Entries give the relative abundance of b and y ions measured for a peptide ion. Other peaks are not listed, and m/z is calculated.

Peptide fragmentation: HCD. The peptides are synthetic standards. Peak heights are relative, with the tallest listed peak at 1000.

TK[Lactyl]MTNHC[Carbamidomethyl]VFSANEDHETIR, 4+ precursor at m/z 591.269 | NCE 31
[175.119,478] (y1)
[219.122,77] (y5+++)
[288.203,64] (y2)
[302.171,1000] (b2)
[328.180,502] (y5++)
[385.693,80] (y6++)
[393.184,129] (b6++)
[433.212,419] (b3)
[440.206,49] (y11+++)
[518.293,130] (y4)
[534.259,113] (b4)
[542.755,453] (y9++)
[572.258,25] (y14+++)
[586.271,232] (y10++)
[639.784,72] (b10++)
[648.302,57] (b5)
[655.352,240] (y5)
[659.805,472] (y11++)
[709.339,130] (y12++)
[770.379,185] (y6)
[785.361,31] (b6)
[789.354,28] (y13++)
[899.422,165] (y7)
[1013.465,261] (y8)
[1030.949,18] (y17++)
[1084.502,123] (y9)
[1171.534,186] (y10)
[1318.602,22] (y11)
[1417.671,9] (y12)

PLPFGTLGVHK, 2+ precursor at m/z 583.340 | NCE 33
[147.113,884] (y1)
[211.144,361] (b2)
[284.172,159] (y2)
[429.745,67] (y8++)
[440.262,169] (y4)
[478.272,758] (y9++)
[711.415,523] (y7)
[858.483,381] (y8)
[955.536,1000] (y9)

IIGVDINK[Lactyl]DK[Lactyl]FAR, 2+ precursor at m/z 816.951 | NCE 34
[175.119,559] (y1)
[227.175,438] (b2)
[246.156,122] (y2)
[284.197,428] (b3)
[393.224,121] (y3)
[498.292,65] (b5)
[593.341,242] (y4)
[708.367,253] (y5)
[760.409,43] (y12++)
[908.484,215] (y6)
[1022.527,677] (y7)
[1135.611,386] (y8)
[1250.638,974] (y9)
[1349.706,121] (y10)
[1406.727,1000] (y11)